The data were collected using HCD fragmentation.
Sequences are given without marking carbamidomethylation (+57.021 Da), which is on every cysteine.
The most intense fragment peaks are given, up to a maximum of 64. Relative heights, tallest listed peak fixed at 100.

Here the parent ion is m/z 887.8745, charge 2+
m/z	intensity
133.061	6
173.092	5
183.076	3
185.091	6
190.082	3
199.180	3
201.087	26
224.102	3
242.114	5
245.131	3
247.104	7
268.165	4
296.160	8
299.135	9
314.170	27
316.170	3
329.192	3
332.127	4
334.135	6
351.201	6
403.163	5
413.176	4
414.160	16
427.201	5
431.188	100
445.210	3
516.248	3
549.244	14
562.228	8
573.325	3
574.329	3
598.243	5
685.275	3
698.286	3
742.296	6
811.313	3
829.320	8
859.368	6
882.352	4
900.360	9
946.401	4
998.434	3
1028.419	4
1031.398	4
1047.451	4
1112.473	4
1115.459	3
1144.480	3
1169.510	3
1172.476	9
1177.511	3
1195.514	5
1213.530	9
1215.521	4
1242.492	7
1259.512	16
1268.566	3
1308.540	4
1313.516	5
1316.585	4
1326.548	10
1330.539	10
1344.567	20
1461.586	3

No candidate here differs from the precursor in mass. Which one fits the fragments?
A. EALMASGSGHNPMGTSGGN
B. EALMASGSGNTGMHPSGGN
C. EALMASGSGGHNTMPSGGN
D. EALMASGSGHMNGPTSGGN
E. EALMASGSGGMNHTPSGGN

Candidate C: EALMASGSGGHNTMPSGGN. Matches (b and y ions) = 14 for A, 16 for B, 20 for C, 14 for D and 16 for E.

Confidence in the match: 99%
Peak annotations:
133.06 y1+
173.09 a2+
183.08 b2-H2O+
185.09 internal PS
190.08 y2+
201.09 b2+
224.10 internal PSG-H2O
242.11 internal PSG
245.13 internal LM
247.10 y3+
296.16 b3-H2O+
299.14 internal PSGG
314.17 b3+
316.17 internal ALM
334.14 y4+
413.18 y5-H2O+
414.16 y5-NH3+
427.20 b4-H2O+
431.19 y5+
445.21 b4+
516.25 b5+
562.23 y6+
998.43 b11+
1028.42 y11+
1112.47 b12+
1115.46 y12+
1172.48 y13+
1195.51 b13-H2O+
1213.53 b13+
1242.49 y14-NH3+
1259.51 y14+
1313.52 y15-NH3+
1326.55 b14-H2O+
1330.54 y15+
1344.57 b14+
1461.59 y16+